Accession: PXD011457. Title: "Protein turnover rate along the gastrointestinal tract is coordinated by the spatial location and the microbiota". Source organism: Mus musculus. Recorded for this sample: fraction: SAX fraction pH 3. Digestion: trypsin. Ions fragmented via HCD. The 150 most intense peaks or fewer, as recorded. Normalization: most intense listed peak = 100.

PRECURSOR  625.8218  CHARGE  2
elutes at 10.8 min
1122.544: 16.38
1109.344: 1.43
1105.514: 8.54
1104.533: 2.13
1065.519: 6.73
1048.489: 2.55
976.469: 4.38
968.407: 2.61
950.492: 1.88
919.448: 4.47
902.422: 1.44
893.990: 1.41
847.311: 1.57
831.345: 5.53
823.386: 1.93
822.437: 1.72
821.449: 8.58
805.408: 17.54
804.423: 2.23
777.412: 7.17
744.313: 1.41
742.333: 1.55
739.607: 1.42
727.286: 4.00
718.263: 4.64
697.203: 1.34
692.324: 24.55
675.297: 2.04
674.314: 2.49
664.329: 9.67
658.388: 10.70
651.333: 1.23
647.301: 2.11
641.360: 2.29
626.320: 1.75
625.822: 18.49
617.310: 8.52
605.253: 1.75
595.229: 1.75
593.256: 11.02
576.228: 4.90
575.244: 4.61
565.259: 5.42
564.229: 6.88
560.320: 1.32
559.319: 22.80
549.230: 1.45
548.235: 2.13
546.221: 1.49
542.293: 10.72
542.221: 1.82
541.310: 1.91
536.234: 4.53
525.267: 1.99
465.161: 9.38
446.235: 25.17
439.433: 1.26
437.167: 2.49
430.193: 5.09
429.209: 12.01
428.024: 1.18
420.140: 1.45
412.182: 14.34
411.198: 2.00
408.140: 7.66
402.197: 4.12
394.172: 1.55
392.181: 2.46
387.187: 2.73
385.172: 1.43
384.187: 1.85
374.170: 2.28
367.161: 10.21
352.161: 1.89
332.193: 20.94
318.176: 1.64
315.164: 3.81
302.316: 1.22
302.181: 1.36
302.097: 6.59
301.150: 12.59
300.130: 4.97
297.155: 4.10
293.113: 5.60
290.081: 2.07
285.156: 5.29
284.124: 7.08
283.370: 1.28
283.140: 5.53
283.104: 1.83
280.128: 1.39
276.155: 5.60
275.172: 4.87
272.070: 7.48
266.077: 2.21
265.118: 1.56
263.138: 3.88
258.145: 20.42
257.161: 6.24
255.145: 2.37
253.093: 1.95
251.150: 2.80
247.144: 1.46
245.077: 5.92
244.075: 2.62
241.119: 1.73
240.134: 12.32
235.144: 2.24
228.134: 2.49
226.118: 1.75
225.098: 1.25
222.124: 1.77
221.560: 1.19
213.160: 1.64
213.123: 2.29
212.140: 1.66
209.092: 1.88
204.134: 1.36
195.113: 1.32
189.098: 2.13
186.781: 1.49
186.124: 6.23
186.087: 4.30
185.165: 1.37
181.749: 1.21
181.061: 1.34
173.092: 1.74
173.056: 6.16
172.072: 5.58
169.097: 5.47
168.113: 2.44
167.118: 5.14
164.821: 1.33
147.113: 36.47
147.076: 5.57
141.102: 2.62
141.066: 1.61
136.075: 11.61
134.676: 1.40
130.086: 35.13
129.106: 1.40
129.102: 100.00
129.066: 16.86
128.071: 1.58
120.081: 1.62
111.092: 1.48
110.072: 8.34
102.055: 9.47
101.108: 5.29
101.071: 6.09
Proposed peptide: KGDEYVINGQK, probability 99%
Modified residues: none
Theoretical neutral mass: 1249.6303 Da
Mass error: -1.0 ppm
Intensity explained: 76%
From protein: Medium-chain specific acyl-CoA dehydrogenase, mitochondrial (Acadm, P45952)
Protein positions: 179-189
Precursor neutral mass: 1249.629 Da
Order taken from the database: none
Interpreted peaks: 101.071 [Imm-Q] | 101.108 [a1] | 102.055 [Imm-E] | 129.102 [y1-H2O] | 130.086 [y1-NH3] | 136.075 [Imm-Y] | 147.113 [y1] | 168.113 [b2-H2O] | 169.097 [b2-NH3] | 172.072 [internal NG] | 173.056 [internal GD] | 185.165 [internal VI-CO] | 186.087 [internal GQ] | 186.124 [b2] | 213.160 [internal VI] | 228.134 [internal IN] | 235.144 [internal YV-CO] | 245.077 [internal DE] | 257.161 [y2-H2O] | 258.145 [y2-NH3] | 263.138 [internal YV] | 265.118 [internal EY-CO] | 275.172 [y2] | 283.140 [b3-H2O] | 284.124 [b3-NH3] | 285.156 [internal ING] | 293.113 [internal EY] | 300.130 [internal NGQ] | 301.150 [b3] | 302.097 [internal GDE] | 315.164 [y3-NH3] | 332.193 [y3] | 374.170 [internal EYV-H2O] | 392.181 [internal EYV] | 402.197 [a4] | 408.140 [internal DEY] | 412.182 [b4-H2O] | 429.209 [y4-NH3] | 430.193 [b4] | 446.235 [y4] | 465.161 [internal GDEY] | 542.293 [y5-NH3] | 559.319 [y5] | 560.320 [y5 iso1] | 565.259 [a5] | 575.244 [b5-H2O] | 576.228 [b5-NH3] | 593.256 [b5] | 617.310 [precursor-NH3^2+] | 625.822 [precursor^2+] | 626.320 [precursor^2+ iso1] | 641.360 [y6-NH3] | 658.388 [y6] | 664.329 [a6] | 674.314 [b6-H2O] | 675.297 [b6-NH3] | 692.324 [b6] | 777.412 [a7] | 804.423 [y7-NH3] | 805.408 [b7] | 821.449 [y7] | 902.422 [b8-NH3] | 919.448 [b8] | 950.492 [y8] | 976.469 [b9] | 1048.489 [y9-NH3] | 1065.519 [y9] | 1104.533 [b10] | 1105.514 [y10-NH3] | 1122.544 [y10]